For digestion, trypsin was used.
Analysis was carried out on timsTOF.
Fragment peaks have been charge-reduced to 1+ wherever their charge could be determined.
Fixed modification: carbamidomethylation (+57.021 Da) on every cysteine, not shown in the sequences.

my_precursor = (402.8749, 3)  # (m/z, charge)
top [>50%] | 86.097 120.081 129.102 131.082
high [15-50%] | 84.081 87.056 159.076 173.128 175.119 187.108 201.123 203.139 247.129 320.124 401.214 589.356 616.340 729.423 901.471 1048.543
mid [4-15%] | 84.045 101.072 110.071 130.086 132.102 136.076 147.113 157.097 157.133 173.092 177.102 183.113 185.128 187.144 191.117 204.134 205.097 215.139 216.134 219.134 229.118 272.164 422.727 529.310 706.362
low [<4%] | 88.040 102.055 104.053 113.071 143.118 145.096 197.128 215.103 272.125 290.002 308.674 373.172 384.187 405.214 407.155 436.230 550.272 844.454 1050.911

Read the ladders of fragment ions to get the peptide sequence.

Since the precursor at m/z 402.8749 has charge 3+, its neutral mass is 1205.603 Da.

y ladder, starting at 19.018 for water plus a proton, read from the C-terminus:
y1 175.119: +156.101 = R
y3 401.214: +226.095 = a gap, perhaps E + P
y4 529.310: +128.096 = K
y5 616.340: +87.030 = S
y6 729.423: +113.083 = L/I
y7 844.454: +115.031 = D
y8 901.471: +57.017 = G
y9 1048.543: +147.072 = F
From the last y ion to the intact peptide (MH+): 158.07 = a gap, perhaps A + S, or G + T

So far the sequence reads [gap 158.07]FGDLSK[gap 226.095]R, with masses in place of the unread parts. I and L are not distinguished.

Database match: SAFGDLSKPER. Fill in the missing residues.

Gap 158.07 -> SA (158.069)
Gap 226.095 -> PE (226.095)
The peptide's calculated mass is 1205.604 Da.

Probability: 0.99
Labelled peaks:
y1 175.12
y3 401.21
y4 529.31
y5 616.34
y5²⁺ 308.67
y6 729.42
y7 844.45
y7²⁺ 422.73
y8 901.47
y9 1048.54
b2 159.08
y3-NH3 384.19
a2 131.08
int LS-CO 173.13
int FG-CO 177.10
int LS-H2O 183.11
int LS 201.12
int FG 205.10
int SK 216.13
int DL 229.12
int FGD 320.12
int GDLS 373.17
imm. E-H2O 84.05
imm. K-NH3 84.08
imm. L/I 86.10
imm. D 88.04
imm. E 102.06
imm. F 120.08